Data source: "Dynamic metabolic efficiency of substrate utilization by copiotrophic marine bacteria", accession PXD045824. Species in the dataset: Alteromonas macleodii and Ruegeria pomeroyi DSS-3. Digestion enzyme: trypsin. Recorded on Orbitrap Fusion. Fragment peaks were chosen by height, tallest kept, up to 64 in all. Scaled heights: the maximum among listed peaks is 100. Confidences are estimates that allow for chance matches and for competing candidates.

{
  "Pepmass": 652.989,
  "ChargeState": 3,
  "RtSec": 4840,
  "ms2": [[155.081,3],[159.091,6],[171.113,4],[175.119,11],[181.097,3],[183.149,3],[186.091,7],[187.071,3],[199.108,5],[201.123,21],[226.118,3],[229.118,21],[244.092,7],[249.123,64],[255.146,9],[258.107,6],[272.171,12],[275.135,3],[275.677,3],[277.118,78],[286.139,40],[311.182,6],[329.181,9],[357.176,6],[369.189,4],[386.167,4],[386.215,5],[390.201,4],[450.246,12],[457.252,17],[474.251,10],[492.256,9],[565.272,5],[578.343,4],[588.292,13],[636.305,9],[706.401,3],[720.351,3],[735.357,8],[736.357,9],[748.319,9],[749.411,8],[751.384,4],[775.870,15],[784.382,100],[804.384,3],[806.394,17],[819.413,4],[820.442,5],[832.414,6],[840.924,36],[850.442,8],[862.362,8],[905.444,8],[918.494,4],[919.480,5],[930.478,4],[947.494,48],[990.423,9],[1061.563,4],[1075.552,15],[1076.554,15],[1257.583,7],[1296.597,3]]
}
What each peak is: y15^2+ 784.382, b2 277.118, a2 249.123, y5-NH3^2+ 286.139, y16^2+ 840.924, y4 457.252, y15-NH3^2+ 775.870, y5 588.292, y2 272.171, y1 175.119, y6 748.319, y2-NH3 255.146, y9 990.423, y17^2+ 905.444, y7 862.362, y12 1257.583, y16-NH3^2+ 832.414, internal PGR 311.182, y3 386.215, internal IG 171.113, internal PGRGPI 578.343, b3 390.201, y3-NH3 369.189, internal PG 155.081
Proposed peptides:
- FELPGRGPIGANC(cam)MANPR - confident
Modifications: carbamidomethylation on C13; Molecular formula: C83H133N27O24S2; Theoretical neutral mass: 1955.9458 Da; Intensity explained: 59%; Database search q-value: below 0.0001; Protein match: Homogentisate 1,2-dioxygenase (hmgA, Q5LVL4); Measured neutral mass: 1955.945 Da; Stretches of unproven order: P4-R6, G7-I9, G10-A11
Apparently also in the isolation window: VEGAPTLADFQR, charge 2, m/z 652.34; its peaks: b2 229.118, b4 357.176, y3 450.246, y4 565.272, y5 636.305, y7 850.442, y8 947.494, y10 1075.552